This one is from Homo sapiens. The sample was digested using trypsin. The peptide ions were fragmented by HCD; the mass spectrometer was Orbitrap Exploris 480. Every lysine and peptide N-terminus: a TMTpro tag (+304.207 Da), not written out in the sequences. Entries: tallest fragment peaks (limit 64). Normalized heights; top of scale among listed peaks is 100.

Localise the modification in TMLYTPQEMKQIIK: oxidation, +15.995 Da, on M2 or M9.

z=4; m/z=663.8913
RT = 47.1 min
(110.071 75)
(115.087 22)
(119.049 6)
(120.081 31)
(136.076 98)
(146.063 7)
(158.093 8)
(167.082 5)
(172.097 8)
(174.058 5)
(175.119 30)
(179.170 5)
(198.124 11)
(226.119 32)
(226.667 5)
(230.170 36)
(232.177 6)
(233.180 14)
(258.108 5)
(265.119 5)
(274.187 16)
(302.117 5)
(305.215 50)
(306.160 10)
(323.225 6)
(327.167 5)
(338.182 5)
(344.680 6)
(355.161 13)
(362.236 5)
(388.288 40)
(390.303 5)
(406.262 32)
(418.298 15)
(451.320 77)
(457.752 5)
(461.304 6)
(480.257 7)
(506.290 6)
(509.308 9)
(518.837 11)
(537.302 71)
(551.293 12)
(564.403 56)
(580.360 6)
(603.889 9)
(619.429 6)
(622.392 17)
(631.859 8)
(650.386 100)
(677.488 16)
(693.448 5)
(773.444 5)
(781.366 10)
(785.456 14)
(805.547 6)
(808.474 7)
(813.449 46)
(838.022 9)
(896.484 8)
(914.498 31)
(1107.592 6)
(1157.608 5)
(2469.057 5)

b2+ at 537.302, b3+ at 650.386 and b4+ at 813.449 can be explained by M9 but not by M2. The site turns out to be M9: TMLYTPQEM[Oxidation]KQIIK.

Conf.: 99%
Assigned peaks: immonium Y = 136.076, int PQ-CO = 198.124, int PQ = 226.119, int QE = 258.108, int YT = 265.119, intact tag = 305.215, int TPQ = 327.167, int PQE = 355.161, b1+ = 406.262, y1+ = 451.320, a2+ = 509.308, b2+ = 537.302, y2+ = 564.403, y5++ = 619.429, a3+ = 622.392, b3+ = 650.386, y3+ = 677.488, a4+ = 785.456, y4+ = 805.547, b4+ = 813.449, b5-H2O+ = 896.484, b5+ = 914.498